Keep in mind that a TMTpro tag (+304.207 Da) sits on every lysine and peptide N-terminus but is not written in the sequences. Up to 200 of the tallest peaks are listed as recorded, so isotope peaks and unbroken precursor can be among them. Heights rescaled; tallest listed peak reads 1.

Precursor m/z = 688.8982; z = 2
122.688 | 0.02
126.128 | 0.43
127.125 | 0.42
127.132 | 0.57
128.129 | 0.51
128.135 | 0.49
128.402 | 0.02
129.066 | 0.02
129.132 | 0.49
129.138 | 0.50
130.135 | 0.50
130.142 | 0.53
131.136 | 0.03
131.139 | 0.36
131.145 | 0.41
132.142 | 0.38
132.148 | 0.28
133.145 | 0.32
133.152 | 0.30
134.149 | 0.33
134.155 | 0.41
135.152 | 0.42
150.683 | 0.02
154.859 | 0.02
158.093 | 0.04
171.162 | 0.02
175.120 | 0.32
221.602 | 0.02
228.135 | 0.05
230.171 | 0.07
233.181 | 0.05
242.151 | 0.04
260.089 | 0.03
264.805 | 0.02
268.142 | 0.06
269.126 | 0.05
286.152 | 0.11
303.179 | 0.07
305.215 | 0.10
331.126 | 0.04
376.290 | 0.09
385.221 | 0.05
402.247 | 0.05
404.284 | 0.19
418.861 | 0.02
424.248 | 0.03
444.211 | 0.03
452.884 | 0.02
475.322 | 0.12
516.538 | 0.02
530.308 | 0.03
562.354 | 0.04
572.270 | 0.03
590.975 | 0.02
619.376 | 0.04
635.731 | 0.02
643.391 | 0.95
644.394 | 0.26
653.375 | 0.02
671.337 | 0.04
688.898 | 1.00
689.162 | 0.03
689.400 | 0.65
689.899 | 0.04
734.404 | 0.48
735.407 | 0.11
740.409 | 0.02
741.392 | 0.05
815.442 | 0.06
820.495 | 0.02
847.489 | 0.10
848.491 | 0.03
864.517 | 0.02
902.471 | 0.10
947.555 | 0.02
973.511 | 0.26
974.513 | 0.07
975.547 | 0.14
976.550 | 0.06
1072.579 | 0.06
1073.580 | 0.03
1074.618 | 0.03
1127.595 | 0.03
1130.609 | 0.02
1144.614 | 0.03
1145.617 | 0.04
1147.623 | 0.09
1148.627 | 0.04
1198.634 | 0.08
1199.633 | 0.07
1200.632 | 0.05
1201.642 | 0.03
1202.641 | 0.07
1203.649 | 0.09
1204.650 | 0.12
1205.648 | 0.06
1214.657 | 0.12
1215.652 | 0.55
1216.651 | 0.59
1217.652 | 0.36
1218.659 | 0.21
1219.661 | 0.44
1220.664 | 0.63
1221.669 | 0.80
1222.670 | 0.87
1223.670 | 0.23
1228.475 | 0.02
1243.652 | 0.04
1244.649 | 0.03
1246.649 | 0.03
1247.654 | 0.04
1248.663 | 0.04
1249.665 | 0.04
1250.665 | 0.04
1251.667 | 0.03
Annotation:
175.12 y1
303.18 y2
402.25 y3
530.31 y4
643.39 y5
815.44 y7
902.47 y8
973.51 y9
404.28 b1
475.32 b2
562.35 b3
619.38 b4
734.40 b5
847.49 b6
975.55 b7
1074.62 b8
158.09 y1-NH3
286.15 y2-NH3
385.22 y3-NH3
740.41 y6-H2O
741.39 y6-NH3
376.29 a1
947.56 a7
688.90 precursor++
260.09 internal SGD
331.13 internal ASGD
305.22 tag ion
126.13 reporter ion
127.13 reporter ion
127.13 reporter ion
128.13 reporter ion
128.14 reporter ion
129.13 reporter ion
129.14 reporter ion
130.14 reporter ion
130.14 reporter ion
131.14 reporter ion
131.14 reporter ion
131.15 reporter ion
132.14 reporter ion
132.15 reporter ion
133.15 reporter ion
133.15 reporter ion
134.15 reporter ion
134.16 reporter ion
135.15 reporter ion
644.39 y5 iso1
689.40 precursor++ iso1
689.90 precursor++ iso2
735.41 b5 iso1
848.49 b6 iso1
974.51 y9 iso1
976.55 b7 iso1
Peptide call: VASGDLQVQR
Match probability: 99%
PTMs: only the fixed ones
Monoisotopic mass: 1375.7744 Da
Explained intensity: 66%
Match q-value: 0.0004
Protein: Immunoglobulin superfamily member 8 (Igsf8, Q8R366)
Residues: 93-102
Species: Mus musculus
Stretches of unproven order: none

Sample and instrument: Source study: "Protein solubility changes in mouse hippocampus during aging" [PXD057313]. Source organism: Mus musculus. Recorded for this sample: run type: fraction series; material: hippocampus; fraction: 34. Proteins were proteolysed with trypsin. Measured on Orbitrap Exploris 480 (HCD).